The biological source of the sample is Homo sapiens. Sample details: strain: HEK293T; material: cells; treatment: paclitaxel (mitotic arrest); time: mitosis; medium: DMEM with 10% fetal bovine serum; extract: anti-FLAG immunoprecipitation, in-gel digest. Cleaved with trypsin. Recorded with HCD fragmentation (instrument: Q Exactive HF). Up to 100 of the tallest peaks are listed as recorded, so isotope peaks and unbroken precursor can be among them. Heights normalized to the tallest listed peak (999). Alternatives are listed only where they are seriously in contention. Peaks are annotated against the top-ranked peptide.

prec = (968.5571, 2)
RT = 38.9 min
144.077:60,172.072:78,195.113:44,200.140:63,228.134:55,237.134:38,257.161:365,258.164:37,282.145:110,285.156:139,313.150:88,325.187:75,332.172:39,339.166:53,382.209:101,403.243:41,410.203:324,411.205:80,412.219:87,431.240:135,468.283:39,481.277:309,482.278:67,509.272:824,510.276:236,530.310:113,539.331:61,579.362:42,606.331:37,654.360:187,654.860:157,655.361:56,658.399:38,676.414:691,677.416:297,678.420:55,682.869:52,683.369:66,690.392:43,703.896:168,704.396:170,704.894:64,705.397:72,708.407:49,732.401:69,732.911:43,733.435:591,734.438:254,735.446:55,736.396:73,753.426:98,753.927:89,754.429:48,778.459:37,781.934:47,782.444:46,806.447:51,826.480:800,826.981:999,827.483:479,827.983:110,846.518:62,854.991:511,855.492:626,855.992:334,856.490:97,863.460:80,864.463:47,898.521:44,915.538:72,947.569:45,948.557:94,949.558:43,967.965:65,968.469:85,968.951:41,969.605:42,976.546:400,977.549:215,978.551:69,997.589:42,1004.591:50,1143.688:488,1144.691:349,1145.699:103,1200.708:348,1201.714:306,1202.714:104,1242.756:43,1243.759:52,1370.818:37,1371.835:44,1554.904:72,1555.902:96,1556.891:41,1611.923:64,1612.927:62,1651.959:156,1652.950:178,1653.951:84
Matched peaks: 579.36 [y5], 676.41 [y6], 846.52 [y8], 947.57 [y9], 1143.69 [y11], 1242.76 [y12], 1370.82 [y14], 1554.90 [y16], 1651.96 [y17], 826.48 [y17²⁺], 172.07 [b1], 285.16 [b2], 382.21 [b3], 144.08 [a1], 257.16 [a2], 228.13 [GAV internal], 282.15 [PPS internal], 313.15 [PSGA internal], 325.19 [GAVP internal], 332.17 [PPH internal], 339.17 [PPSG internal], 410.20 [PPSGA internal], 412.22 [PSGAV internal], 431.24 [PPHV internal], 468.28 [PVTGI internal], 509.27 [PPSGAV internal], 530.31 [PPHVV internal], 258.16 [a2 13C], 411.21 [PPSGA internal 13C], 510.28 [PPSGAV internal 13C], 677.42 [y6 13C], 678.42 [y6 13C2], 826.98 [y17²⁺ 13C], 827.48 [y17²⁺ 13C2], 827.98 [y17²⁺ 13C3], 1144.69 [y11 13C], 1145.70 [y11 13C2], 1243.76 [y12 13C], 1555.90 [y16 13C], 1652.95 [y17 13C], 1653.95 [y17 13C2]
Candidate: [+57.0215]-NLPPSGAVPVTGIPPHVVK
Posterior probability: 75%